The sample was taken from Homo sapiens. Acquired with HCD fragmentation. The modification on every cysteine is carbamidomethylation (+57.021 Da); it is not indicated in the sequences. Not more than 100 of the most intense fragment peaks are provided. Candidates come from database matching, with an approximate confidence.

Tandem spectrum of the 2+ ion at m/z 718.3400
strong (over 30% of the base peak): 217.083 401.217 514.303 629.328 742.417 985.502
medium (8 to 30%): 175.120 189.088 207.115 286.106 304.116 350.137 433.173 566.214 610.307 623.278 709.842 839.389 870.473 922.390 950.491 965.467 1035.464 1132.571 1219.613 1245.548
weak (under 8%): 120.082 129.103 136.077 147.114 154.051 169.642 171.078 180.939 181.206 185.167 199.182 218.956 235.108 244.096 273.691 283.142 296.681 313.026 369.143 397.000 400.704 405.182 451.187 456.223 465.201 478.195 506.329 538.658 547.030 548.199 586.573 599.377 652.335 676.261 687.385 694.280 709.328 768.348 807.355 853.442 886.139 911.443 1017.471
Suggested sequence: SESFDQLDLPER [highly likely]
Monoisotopic mass: 1434.6627 Da
Share of listed intensity explained: 76%
Backbone bonds with an ion: 9 of 11
From protein: NUAK family SNF1-like kinase 2 (NUAK2, Q9H093)
Protein's organism: Homo sapiens
Order not fixed by the main ion series: S1-E2, P10-E11
Fragment annotation: 401.217 -> y3, 629.328 -> y5, 217.083 -> b2, 742.417 -> y6, 514.303 -> y4, 985.502 -> y8, 1219.613 -> y10, 189.088 -> a2, 870.473 -> y7, 304.116 -> b3, 610.307 -> y10(2+), 175.120 -> y1, 433.173 -> b4-18, 922.390 -> b8, 1132.571 -> y9, 350.137 -> internal SFD, 286.106 -> b3-18, 1035.464 -> b9, 566.214 -> b5, 207.115 -> internal SF-28, 1017.471 -> b9-18, 807.355 -> b7, 853.442 -> y7-17, 235.108 -> internal SF, 120.082 -> imm(F), 478.195 -> internal SFDQ, 676.261 -> b6-18, 548.199 -> b5-18, 694.280 -> b6, 451.187 -> b4, 244.096 -> internal DQ